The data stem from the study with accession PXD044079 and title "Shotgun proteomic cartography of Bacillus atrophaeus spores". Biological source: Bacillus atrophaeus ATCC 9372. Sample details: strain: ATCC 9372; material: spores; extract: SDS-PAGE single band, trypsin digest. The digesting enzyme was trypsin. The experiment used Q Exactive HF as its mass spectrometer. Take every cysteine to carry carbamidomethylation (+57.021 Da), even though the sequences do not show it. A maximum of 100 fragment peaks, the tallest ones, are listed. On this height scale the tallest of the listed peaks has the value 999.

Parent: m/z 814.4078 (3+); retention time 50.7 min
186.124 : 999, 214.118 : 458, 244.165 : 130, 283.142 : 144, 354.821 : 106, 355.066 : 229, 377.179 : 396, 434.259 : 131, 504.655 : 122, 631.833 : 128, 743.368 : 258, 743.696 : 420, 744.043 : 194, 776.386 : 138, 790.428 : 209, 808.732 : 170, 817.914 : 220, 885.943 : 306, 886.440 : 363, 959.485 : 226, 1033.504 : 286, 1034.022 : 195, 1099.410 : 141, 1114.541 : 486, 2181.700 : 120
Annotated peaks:
| m/z | ion |
|---|---|
| 186.124 | a2 |
| 1114.541 | y18^2 |
| 214.118 | b2 |
| 743.696 | y18^3 isotope |
| 377.179 | b3 |
| 886.440 | y15^2 isotope |
| 885.943 | y15^2 |
| 743.368 | y18^3 |
| 959.485 | y16^2 |
| 790.428 | y7 |
| 808.732 | p-17^3 |
| 776.386 | y19^3 |
| 434.259 | y4 |
| 631.833 | y11^2 |
Top candidate: NVYFFHKQDNETKEQVSSLK
Confidence in the match: probable, 90%
Elemental formula: C109H165N29O35
Calculated mass: 2440.2023 Da
Mass error: -0.3 ppm
Share of listed intensity explained: 71%
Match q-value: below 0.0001
From protein: NAD kinase (ppnK, A0ABM5M019)